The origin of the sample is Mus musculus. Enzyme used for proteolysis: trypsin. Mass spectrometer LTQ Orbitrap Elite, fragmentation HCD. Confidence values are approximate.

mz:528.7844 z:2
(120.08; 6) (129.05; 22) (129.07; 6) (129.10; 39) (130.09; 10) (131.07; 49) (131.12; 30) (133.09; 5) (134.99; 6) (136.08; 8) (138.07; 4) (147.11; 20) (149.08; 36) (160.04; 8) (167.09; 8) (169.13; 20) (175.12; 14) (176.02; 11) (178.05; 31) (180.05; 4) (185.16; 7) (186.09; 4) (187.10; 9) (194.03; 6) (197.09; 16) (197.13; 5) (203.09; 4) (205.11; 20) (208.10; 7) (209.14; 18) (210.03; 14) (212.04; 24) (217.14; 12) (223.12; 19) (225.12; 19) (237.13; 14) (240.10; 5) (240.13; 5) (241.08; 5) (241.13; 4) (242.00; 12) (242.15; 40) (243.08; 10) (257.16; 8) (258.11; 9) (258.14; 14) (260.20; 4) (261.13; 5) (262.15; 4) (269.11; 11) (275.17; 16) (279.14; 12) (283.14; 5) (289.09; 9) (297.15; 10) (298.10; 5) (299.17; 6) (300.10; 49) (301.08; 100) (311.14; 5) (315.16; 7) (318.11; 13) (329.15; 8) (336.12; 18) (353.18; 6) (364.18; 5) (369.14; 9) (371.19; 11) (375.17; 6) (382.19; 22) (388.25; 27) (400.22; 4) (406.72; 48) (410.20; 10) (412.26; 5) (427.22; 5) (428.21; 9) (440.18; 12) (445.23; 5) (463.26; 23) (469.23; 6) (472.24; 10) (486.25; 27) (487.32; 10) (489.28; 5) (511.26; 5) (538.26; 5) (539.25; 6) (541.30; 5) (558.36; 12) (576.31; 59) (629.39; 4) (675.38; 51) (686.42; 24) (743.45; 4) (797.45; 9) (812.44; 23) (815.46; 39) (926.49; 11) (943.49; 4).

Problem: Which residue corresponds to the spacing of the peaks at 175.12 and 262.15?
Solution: The spacing comes out at 87.03. That corresponds to serine (S), residue mass 87.03.

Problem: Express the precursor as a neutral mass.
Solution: 1055.554 Da; that is (m/z − 1.00728) times 2.

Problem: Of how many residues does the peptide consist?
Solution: Peptide length = 9 residues.

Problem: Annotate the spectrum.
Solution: 175.12 = y1 +R, 262.15 = y2 +S, 489.28 = y4 +NL, 576.31 = y5 +S, 675.38 = y6 +V, 812.44 = y7 +H, 406.72 = y7++, 472.24 = y8++ +M, 382.19 = b3 +LMH, 241.13 = b4++ +V, 364.18 = b3-H2O, 217.14 = a2

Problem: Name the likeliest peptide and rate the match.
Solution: LMHVSNLSR [0.99]
Probably mixed in: IQEGAAVLQK (2+), giving 147.11 = y1, 242.15 = b2, 275.17 = y2, 371.19 = b3, 388.25 = y3, 428.21 = b4, 487.32 = y4, 558.36 = y5, 629.39 = y6, 686.42 = y7, 815.46 = y8